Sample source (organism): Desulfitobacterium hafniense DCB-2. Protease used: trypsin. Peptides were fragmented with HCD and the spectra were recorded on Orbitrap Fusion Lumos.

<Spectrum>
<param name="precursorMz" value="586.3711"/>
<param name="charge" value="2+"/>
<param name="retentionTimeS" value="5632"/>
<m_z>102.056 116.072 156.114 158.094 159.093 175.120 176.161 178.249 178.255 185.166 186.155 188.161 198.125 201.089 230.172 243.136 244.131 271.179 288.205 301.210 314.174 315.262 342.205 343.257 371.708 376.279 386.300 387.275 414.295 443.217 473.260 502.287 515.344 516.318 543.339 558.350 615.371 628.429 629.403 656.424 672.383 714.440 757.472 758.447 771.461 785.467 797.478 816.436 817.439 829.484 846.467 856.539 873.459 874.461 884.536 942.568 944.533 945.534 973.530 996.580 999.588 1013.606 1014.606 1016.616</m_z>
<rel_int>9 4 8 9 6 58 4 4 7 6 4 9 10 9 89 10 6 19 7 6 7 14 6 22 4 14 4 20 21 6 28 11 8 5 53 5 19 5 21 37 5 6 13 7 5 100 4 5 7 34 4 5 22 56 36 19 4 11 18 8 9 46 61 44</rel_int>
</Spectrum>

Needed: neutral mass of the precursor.
It is 1170.728 Da, since (m/z − 1.00728) × 2 gives that value.

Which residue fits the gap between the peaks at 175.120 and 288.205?
Taking the difference yields 113.085, in agreement with leucine or isoleucine (L/I), residue mass 113.084.

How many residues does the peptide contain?
The peptide is 8 residues long.

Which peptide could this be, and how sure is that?
[+229.1629]-LAELEVIR
Match probability: 0.99

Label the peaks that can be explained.
ion	m/z
b5+	785.467
whole tag	230.172
y1+	175.120
b3+	543.339
b4+	656.424
b6+	884.536
y7+	829.484
b1+	343.257
y5+	629.403
b2+	414.295
y3+	387.275
y2-NH3+	271.179
a1+	315.262
a5+	757.472
EL internal	243.136
AE internal	201.089
y1-NH3+	158.094
imm(E)	102.056
a3+	515.344
AEL internal	314.174
y6+	758.447
y2+	288.205
AELE internal	443.217
LEV internal	342.205
a4+	628.429
a6+	856.539
y4+	516.318
a2+	386.300